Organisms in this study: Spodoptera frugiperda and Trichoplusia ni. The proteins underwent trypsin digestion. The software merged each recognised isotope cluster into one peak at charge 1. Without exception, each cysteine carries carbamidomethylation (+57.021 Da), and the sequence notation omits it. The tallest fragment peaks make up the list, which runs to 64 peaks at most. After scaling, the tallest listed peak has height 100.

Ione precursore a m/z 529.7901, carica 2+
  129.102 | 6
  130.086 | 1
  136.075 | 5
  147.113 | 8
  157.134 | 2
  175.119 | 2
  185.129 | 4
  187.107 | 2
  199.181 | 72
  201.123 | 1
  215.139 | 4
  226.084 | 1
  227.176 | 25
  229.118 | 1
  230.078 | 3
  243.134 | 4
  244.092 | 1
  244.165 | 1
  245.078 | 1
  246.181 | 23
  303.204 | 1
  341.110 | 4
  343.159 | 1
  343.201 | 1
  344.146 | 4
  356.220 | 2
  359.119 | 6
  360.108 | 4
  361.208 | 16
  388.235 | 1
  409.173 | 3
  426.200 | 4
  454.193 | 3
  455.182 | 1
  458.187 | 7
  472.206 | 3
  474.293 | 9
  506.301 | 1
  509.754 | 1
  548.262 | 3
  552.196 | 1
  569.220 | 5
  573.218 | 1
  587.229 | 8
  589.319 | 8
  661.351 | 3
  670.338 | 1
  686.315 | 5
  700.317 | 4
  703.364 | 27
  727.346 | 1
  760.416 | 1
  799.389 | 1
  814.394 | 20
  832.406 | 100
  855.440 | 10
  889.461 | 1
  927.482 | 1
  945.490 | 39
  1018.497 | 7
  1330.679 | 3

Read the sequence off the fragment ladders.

Precursor m/z 529.7901, charge 2+, neutral mass 1057.566 Da.

y series from the C-terminal end, starting value H2O + H+ (19.018):
y1 147.113: +128.095 = K
y2 246.181: +99.068 = V
y3 361.208: +115.027 = D
y4 474.293: +113.085 = L/I
y5 589.319: +115.026 = D
y6 703.364: +114.045 = N
y7 832.406: +129.042 = E
y8 945.490: +113.084 = L/I
Subtract the last y ion from the whole peptide (MH+): 113.08 = L/I

The b-ion series, read from the N-terminus, with a start of 1.007 (one proton):
b2 227.176: +226.169 = maybe L/I + L/I
b3 356.220: +129.044 = E

Match = LLENDIDVK, mass (calc.) = 1057.566 Da. The mass differences alone cannot distinguish L from I.

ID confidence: 0.99
Fragment annotation:
y1-H2O 129.102
y1-NH3 130.086
y1 147.113
a2 199.181
DI-CO internal 201.123
LE-CO internal 215.139
EN-H2O internal 226.084
b2 227.176
DI internal 229.118
ND internal 230.078
LE internal 243.134
EN internal 244.092
y2 246.181
END-H2O internal 341.110
NDI internal 343.159
y3-H2O 343.201
DID internal 344.146
b3 356.220
END internal 359.119
y3 361.208
NDID internal 458.187
LEND internal 472.206
y4 474.293
y5 589.319
y6 703.364
y7-H2O 814.394
y7 832.406
y8-H2O 927.482
y8 945.490